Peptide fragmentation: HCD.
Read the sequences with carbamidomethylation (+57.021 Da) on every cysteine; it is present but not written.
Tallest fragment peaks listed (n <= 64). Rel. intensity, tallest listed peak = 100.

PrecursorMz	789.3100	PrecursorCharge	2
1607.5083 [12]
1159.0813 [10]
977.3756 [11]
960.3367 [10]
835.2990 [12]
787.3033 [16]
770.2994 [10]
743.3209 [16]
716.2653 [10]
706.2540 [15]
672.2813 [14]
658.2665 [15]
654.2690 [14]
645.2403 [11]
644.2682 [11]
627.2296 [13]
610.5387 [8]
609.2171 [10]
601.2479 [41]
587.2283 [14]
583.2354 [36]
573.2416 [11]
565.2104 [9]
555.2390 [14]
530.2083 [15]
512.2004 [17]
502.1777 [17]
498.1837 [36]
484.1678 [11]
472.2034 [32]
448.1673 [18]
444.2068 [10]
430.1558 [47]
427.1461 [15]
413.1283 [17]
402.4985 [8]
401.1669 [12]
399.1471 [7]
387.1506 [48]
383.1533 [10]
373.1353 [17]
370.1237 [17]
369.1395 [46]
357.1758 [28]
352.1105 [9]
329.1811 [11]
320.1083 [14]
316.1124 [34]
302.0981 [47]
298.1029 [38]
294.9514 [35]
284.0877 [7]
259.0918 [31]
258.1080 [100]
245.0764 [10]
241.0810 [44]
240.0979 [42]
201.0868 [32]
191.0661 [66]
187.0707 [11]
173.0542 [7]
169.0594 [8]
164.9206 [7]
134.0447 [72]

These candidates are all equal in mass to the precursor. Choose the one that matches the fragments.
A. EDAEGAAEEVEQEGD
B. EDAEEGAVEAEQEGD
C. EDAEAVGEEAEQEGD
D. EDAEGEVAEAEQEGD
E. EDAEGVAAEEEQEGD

Choice E, EDAEGVAAEEEQEGD. Matched b and y ions: 7 for A, 6 for B, 7 for C, 7 for D and 13 for E.

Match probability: 0.99
What each peak is: 258.1080 int EQ, 134.0447 y1+, 191.0661 y2+, 387.1506 int EEQ, 430.1558 y4-H2O+, 302.0981 y3-H2O+, 369.1395 int EEQ-H2O, 241.0810 int EE-H2O, 240.0979 int EQ-H2O, 601.2479 b6+, 298.1029 b3-H2O+, 583.2354 b6-H2O+, 316.1124 b3+, 201.0868 int AE, 259.0918 int EE, 357.1758 int AEGV, 448.1673 y4+, 502.1777 b5+, 373.1353 int DAEG, 743.3209 b8+, 427.1461 b4-H2O+, 706.2540 y6+, 672.2813 b7+, 320.1083 y3+, 654.2690 b7-H2O+, 835.2990 y7+, 401.1669 int AAEE, 977.3756 y9+, 484.1678 b5-H2O+, 187.0707 int DA, 960.3367 y9-NH3+, 245.0764 b2+, 173.0542 y2-H2O+